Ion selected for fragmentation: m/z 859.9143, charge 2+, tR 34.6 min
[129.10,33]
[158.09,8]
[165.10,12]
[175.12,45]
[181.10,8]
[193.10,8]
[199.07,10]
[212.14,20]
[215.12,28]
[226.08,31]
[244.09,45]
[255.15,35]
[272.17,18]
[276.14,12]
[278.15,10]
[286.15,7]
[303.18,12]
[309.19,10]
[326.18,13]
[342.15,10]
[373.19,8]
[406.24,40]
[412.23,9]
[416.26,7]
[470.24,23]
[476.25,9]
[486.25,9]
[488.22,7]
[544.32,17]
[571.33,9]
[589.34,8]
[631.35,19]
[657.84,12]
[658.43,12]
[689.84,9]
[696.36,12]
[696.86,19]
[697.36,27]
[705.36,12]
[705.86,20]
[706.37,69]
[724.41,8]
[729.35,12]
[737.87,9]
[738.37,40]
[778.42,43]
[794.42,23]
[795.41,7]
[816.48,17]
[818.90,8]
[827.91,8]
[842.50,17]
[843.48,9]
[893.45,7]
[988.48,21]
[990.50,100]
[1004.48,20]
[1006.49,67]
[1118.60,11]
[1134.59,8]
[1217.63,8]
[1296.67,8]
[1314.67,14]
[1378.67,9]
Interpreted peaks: y8 (990.50), y1 (175.12), b2 (244.09), y6 (778.42), y12^2 (738.37), b2-18 (226.08), y5 (631.35), y4 (544.32), y2 (303.18), y9 (1118.60), internal FSQL (476.25), y11^2 (689.84), y11 (1378.67), y1-17 (158.09), y3 (416.26), y2-17 (286.15), y7 (893.45)
Leading candidate: ENPPM(diox)KPDFSQLQR
Est. probability: 90%
Mods: dioxidation on M5
Formula: C73H115N21O25S
Precursor error: +2.7 ppm
Share of listed intensity explained: 35%
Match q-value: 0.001
From protein: Histone chaperone ASF1B (ASF1B, Q9NVP2)
Residues: 124-137
Species: Homo sapiens
Stretches of unproven order: E1-N2, P4-M5

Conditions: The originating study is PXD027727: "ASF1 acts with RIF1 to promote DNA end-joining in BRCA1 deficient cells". Source species: Homo sapiens. Experimental condition: strain: HEK293T; material: cells; genotype: overexpression of SFB-tagged ASF1B; treatment: bait: SFB-ASF1B; extract: tandem affinity purification. The digest was prepared with trypsin. Spectra were recorded on Q Exactive HF using HCD fragmentation.